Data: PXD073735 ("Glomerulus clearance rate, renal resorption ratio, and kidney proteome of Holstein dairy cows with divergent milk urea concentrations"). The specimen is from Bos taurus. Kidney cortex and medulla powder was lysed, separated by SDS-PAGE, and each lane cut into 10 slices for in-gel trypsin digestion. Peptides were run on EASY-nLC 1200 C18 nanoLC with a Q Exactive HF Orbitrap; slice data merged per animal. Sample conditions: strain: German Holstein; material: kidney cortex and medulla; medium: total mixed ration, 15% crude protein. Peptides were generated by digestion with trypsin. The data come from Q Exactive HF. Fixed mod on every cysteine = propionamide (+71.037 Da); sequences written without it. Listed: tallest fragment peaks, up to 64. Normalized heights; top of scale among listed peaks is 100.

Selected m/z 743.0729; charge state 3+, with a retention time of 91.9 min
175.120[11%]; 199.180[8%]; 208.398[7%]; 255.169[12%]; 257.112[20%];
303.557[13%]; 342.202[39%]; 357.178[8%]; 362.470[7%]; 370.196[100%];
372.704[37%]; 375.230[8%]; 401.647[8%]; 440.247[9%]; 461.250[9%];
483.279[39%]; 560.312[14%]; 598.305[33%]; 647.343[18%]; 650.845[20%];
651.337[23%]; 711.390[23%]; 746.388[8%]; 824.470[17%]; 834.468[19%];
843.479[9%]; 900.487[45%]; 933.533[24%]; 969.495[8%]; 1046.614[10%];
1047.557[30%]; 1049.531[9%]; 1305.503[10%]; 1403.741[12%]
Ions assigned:
m/z 175.120: y1
m/z 461.250: y4
m/z 560.312: y5
m/z 647.343: y6
m/z 372.704: y7²⁺
m/z 843.479: y8
m/z 900.487: y9
m/z 1047.557: y10
m/z 1403.741: y14
m/z 257.112: b2
m/z 370.196: b3
m/z 483.279: b4
m/z 598.305: b5
m/z 711.390: b6
m/z 824.470: b7
m/z 342.202: a3
m/z 357.178: internal IADG
Top hit: (+27.99)-DLLLDLIADGLFGVPSVNTAR - fairly confident, 90%
Formula: C100H163N25O32 | Precursor mass error: +3.3 ppm | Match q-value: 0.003 | Protein match: Carboxylic ester hydrolase (BREH1, F6RL89) | Protein positions: 415-435 | Taxon: Bos taurus | Neutral mass: 2226.197 Da | Stretches of unproven order: D1-L2, A8-L11, N18-A20